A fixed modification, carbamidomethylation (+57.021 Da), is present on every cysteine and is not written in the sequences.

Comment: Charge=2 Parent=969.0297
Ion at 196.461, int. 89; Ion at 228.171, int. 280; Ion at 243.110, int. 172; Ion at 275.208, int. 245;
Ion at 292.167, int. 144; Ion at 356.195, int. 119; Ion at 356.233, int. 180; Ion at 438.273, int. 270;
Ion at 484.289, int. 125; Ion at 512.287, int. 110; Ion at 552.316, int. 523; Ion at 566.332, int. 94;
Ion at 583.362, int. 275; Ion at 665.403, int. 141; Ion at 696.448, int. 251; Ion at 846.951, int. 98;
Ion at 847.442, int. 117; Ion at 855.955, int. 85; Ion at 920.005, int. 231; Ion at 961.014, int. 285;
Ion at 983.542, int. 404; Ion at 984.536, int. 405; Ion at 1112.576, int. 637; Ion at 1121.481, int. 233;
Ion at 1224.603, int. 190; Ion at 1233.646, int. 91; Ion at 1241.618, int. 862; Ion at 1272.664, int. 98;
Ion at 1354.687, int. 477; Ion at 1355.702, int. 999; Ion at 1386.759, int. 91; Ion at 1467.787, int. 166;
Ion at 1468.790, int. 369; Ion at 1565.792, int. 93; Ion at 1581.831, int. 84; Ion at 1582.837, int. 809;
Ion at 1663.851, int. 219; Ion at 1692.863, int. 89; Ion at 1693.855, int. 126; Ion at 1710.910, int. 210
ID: VKQNLLEEGNFINYKK (99%)
Modified residues: none
Elemental formula: C88H141N23O26
Calculated mass: 1936.0418 Da
Matched intensity: 52%
Residues whose order the peaks leave open: V1-K2, G9-F11
Matched peaks:
Ion at 196.461, int. 89 [n/a]; Ion at 228.171, int. 280 [b2]; Ion at 243.110, int. 172 [int QN]; Ion at 275.208, int. 245 [y2];
Ion at 292.167, int. 144 [int YK]; Ion at 356.195, int. 119 [int QNL]; Ion at 356.233, int. 180 [b3]; Ion at 438.273, int. 270 [y3];
Ion at 484.289, int. 125 [int KQNL]; Ion at 512.287, int. 110 [n/a]; Ion at 552.316, int. 523 [y4]; Ion at 566.332, int. 94 [b5-NH3];
Ion at 583.362, int. 275 [b5]; Ion at 665.403, int. 141 [y5]; Ion at 696.448, int. 251 [b6]; Ion at 846.951, int. 98 [n/a];
Ion at 847.442, int. 117 [n/a]; Ion at 855.955, int. 85 [n/a]; Ion at 920.005, int. 231 [n/a]; Ion at 961.014, int. 285 [n/a];
Ion at 983.542, int. 404 [y8]; Ion at 984.536, int. 405 [n/a]; Ion at 1112.576, int. 637 [y9]; Ion at 1121.481, int. 233 [n/a];
Ion at 1224.603, int. 190 [y10-NH3]; Ion at 1233.646, int. 91 [n/a]; Ion at 1241.618, int. 862 [y10]; Ion at 1272.664, int. 98 [b11];
Ion at 1354.687, int. 477 [n/a]; Ion at 1355.702, int. 999 [n/a]; Ion at 1386.759, int. 91 [n/a]; Ion at 1467.787, int. 166 [y12];
Ion at 1468.790, int. 369 [n/a]; Ion at 1565.792, int. 93 [n/a]; Ion at 1581.831, int. 84 [y13]; Ion at 1582.837, int. 809 [n/a];
Ion at 1663.851, int. 219 [n/a]; Ion at 1692.863, int. 89 [y14-NH3]; Ion at 1693.855, int. 126 [y14-NH3 M+1]; Ion at 1710.910, int. 210 [n/a]

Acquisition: Organism of origin: Sordaria macrospora. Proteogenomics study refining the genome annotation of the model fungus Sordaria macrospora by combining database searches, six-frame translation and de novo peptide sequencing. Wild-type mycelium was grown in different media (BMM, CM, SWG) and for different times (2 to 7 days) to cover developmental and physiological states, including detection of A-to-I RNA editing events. Recorded for this sample: strain: R19027 (wild type); genotype: wild type; genome: PRJNA391581; material: mycelium; time: 7 days; medium: BMM liquid medium; method: trypsin digestion, pH 8. Protease for the digest: trypsin.